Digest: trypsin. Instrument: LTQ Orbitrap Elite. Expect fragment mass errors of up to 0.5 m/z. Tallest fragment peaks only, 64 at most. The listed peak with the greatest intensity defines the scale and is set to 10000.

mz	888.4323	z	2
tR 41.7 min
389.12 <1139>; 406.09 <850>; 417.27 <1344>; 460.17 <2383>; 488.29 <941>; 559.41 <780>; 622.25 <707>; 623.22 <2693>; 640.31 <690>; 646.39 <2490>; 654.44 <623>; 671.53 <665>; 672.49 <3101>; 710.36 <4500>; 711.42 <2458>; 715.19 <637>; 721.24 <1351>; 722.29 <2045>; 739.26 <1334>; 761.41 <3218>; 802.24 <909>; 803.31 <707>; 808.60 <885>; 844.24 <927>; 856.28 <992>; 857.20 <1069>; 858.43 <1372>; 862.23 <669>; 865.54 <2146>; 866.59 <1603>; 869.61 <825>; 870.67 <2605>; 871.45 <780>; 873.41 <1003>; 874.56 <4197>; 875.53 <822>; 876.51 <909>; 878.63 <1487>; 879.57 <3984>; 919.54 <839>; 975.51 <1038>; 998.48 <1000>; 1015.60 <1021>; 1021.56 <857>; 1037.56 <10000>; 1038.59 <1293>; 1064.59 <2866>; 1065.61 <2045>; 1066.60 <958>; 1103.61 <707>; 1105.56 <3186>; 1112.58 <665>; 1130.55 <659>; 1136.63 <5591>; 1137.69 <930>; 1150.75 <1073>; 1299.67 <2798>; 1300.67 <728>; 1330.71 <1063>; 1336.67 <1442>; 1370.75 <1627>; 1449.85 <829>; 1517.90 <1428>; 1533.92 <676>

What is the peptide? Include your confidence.
QNYAYVYLDSAAAAQK
Confidence: near certain, 99%

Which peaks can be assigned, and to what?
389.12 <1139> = b3-NH3; 406.09 <850> = b3; 417.27 <1344> = y4; 460.17 <2383> = b4-NH3; 488.29 <941> = y5; 559.41 <780> = y6; 622.25 <707> = b5-H2O; 623.22 <2693> = b5-NH3; 640.31 <690> = b5; 646.39 <2490> = y7; 654.44 <623> = n/a; 671.53 <665> = n/a; 672.49 <3101> = n/a; 710.36 <4500> = n/a; 711.42 <2458> = n/a; 715.19 <637> = n/a; 721.24 <1351> = n/a; 722.29 <2045> = b6-NH3; 739.26 <1334> = b6; 761.41 <3218> = y8; 802.24 <909> = n/a; 803.31 <707> = n/a; 808.60 <885> = n/a; 844.24 <927> = n/a; 856.28 <992> = n/a; 857.20 <1069> = n/a; 858.43 <1372> = n/a; 862.23 <669> = n/a; 865.54 <2146> = n/a; 866.59 <1603> = n/a; 869.61 <825> = n/a; 870.67 <2605> = n/a; 871.45 <780> = n/a; 873.41 <1003> = n/a; 874.56 <4197> = y9; 875.53 <822> = y9 13C; 876.51 <909> = n/a; 878.63 <1487> = n/a; 879.57 <3984> = p-H2O++; 919.54 <839> = n/a; 975.51 <1038> = n/a; 998.48 <1000> = b8-NH3; 1015.60 <1021> = b8; 1021.56 <857> = n/a; 1037.56 <10000> = y10; 1038.59 <1293> = y10 13C; 1064.59 <2866> = n/a; 1065.61 <2045> = n/a; 1066.60 <958> = n/a; 1103.61 <707> = n/a; 1105.56 <3186> = n/a; 1112.58 <665> = b9-H2O; 1130.55 <659> = b9; 1136.63 <5591> = y11; 1137.69 <930> = y11 13C; 1150.75 <1073> = n/a; 1299.67 <2798> = y12; 1300.67 <728> = y12 13C; 1330.71 <1063> = n/a; 1336.67 <1442> = n/a; 1370.75 <1627> = y13; 1449.85 <829> = n/a; 1517.90 <1428> = n/a; 1533.92 <676> = y14